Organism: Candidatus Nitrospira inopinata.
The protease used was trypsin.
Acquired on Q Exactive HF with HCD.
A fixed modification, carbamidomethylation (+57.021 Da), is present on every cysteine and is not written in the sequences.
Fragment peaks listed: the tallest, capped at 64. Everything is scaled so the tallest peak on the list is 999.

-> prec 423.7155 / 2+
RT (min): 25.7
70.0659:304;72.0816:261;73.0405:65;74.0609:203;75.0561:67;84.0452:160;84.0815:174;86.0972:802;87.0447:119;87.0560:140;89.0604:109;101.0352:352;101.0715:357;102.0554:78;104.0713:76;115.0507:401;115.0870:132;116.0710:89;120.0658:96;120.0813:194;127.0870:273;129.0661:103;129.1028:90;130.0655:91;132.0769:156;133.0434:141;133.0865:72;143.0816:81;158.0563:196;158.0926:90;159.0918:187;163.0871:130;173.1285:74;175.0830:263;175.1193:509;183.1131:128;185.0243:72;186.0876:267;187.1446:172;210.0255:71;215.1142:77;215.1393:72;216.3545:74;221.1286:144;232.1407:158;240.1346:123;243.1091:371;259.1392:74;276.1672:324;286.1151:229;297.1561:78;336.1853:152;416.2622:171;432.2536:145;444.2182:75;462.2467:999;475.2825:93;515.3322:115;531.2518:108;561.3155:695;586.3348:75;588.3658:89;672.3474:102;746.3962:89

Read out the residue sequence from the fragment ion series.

Precursor m/z 423.7155 at 2+ works out to 845.416 Da neutral mass.

With water plus a proton (19.018) as the starting point, the y ladder from the C-terminus reads:
y1 175.1193: +156.1015 = R
y2 276.1672: +101.0479 = T
y3 462.2467: +186.0795 = W
y4 561.3155: +99.0688 = V
y6 746.3962: +185.0807 = a gap (could be A + N, or G + Q, in either order)
From the final y ion to the full peptide (MH+): 100.03 = G with the terminal +43.01

b ladder, starting at 1.007 for a proton, read from the N-terminus:
b1 101.0352: +100.0279 = G with the terminal +43.01
b2 158.0563: +57.0211 = G
b3 286.1151: +128.0588 = Q

The match is [+43.0058]-GGQVWTR (calculated mass 845.414 Da).

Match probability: 0.85
Fragment ions:
y3	462.2467
y4	561.3155
y1	175.1193
immonium Q	101.0715
b1	101.0352
y2	276.1672
immonium V	72.0816
b3	286.1151
immonium T	74.0609
b2	158.0563
immonium W	159.0918
immonium Q-NH3	84.0452
y5-H2O++	336.1853
y5-NH3	672.3474
y1-NH3	158.0926
y6	746.3962
y2-NH3	259.1392
a1	73.0405